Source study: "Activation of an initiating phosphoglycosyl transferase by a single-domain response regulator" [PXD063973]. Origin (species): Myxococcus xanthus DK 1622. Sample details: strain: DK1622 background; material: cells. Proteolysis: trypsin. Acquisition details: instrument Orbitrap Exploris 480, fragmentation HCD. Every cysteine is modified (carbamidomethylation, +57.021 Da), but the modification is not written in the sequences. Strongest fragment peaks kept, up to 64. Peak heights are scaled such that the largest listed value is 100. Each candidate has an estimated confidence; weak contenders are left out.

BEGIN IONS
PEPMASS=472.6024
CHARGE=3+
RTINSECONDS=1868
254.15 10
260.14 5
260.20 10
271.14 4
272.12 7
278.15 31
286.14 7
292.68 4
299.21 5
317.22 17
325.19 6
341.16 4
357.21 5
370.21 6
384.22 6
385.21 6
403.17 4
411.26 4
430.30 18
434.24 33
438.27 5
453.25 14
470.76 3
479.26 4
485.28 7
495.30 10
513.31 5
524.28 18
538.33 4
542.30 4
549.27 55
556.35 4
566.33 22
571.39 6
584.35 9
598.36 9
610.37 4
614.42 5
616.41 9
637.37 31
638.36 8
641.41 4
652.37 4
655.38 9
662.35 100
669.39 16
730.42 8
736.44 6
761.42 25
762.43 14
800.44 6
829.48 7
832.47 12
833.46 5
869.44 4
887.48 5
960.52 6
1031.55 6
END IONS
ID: LGTIAGAAVLDGVMK (almost certain, 99%)
Elemental formula: C62H110N16O19S
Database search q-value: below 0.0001
From protein: Translation initiation factor IF-2 (infB, Q1DAM6)
Taxon: Myxococcus xanthus
Order taken from the database: L1-I4, G6-A7, G12-V13, M14-K15
Assignments: 254.15: b3-H2O; 260.14: y2-H2O; 271.14: internal AGAA; 272.12: internal DGV; 278.15: y2; 286.14: internal LDG; 385.21: internal VLDG; 403.17: internal DGVM; 434.24: y4; 438.27: b5-H2O; 495.30: b6-H2O; 549.27: y5; 566.33: b7-H2O; 584.35: b7; 637.37: b8-H2O; 655.38: b8; 662.35: y6; 736.44: b9-H2O; 761.42: y7; 960.52: y10; 1031.55: y11
Likely co-fragmented peptide: KLNEIAMSVIGKI/3 at m/z 472.61, with 260.20: y2; 317.22: y3; 430.30: y4; 598.36: b5; 616.41: y6; 669.39: b6